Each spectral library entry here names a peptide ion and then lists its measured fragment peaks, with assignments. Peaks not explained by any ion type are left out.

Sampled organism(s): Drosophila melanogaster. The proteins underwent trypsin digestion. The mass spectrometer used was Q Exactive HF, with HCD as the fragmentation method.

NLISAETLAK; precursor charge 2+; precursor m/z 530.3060
74.060	2	T immonium
84.045	4	E-H2O immonium
84.081	8	K-NH3 immonium
86.097	88	L/I immonium
102.055	5	E immonium
129.102	10	y1-H2O+
130.086	6	y1-NH3+
147.113	12	y1+
157.133	7	internal-LA-CO
185.128	7	internal-LA
200.139	100	a2+
201.123	9	y2-NH3+
215.138	7	internal-TL
218.149	7	y2+
228.134	33	b2+
286.176	2	internal-TLA
326.169	7	internal-ETL-H2O
331.232	6	y3+
341.217	11	b3+
344.181	2	internal-ETL
389.166	5	internal-SAET
432.280	10	y4+
561.315	2	y5+
632.355	5	y6+
719.392	41	y7+
832.479	32	y8+
Assignment confidence: 0.99

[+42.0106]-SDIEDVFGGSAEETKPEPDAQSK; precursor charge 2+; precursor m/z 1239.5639
234.145	8	y2+
330.165	32	a3+
358.161	100	b3+
433.241	20	y4+
487.203	29	b4+
584.217	11	b5-H2O+
602.233	50	b5+
645.328	39	y6+
683.291	6	b6-H2O+
701.299	47	b6+
815.870	7	y16++
871.417	74	y8+
889.427	6	y17++
999.507	6	y9+
1100.553	22	y10+
1229.613	10	y11+
1231.063	7	prec-NH3++
1358.651	6	y12+
1573.734	8	y15+
1630.734	48	y16+
1777.828	45	y17+
Assignment confidence: 0.99

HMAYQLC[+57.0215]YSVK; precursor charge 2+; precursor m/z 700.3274
101.072	3	Q immonium
110.072	100	H immonium
129.102	17	y1-H2O+
130.086	15	y1-NH3+
133.043	9	C(cam) immonium
136.076	19	Y immonium
147.113	20	y1+
241.111	16	a2+
246.181	7	y2+
269.106	64	b2+
274.121	6	internal-LC[+57.0215]
292.129	5	internal-YQ
322.133	22	b3-H2O+
333.212	8	y3+
340.144	10	b3+
363.165	8	internal-AYQ
372.678	2	b6++
475.210	2	a4+
496.278	13	y4+
503.206	6	b4+
631.267	8	b5+
656.302	14	y5+
691.330	3	prec-H2O++
744.354	16	b6+
769.387	15	y6+
880.412	5	y7-NH3+
897.450	7	y7+
904.379	8	b7+
1060.505	14	y8+
1067.446	2	b8+
1131.552	48	y9+
1136.472	6	b9-H2O+
1137.453	3	b9-NH3+
1154.482	3	b9+
1262.584	23	y10+
Assignment confidence: 0.99

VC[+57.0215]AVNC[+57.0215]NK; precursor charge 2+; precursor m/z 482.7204
72.082	100	V immonium
84.081	24	K-NH3 immonium
129.103	24	y1-H2O+
130.087	3	y1-NH3+
133.044	4	C(cam) immonium
147.113	12	y1+
232.112	4	a2+
260.108	15	b2+
261.156	5	y2+
331.144	11	b3+
404.161	3	y3-NH3+
421.187	6	y3+
433.190	3	y7++
535.230	19	y4+
634.298	14	y5+
705.338	30	y6+
865.360	3	y7+
Assignment confidence: 0.99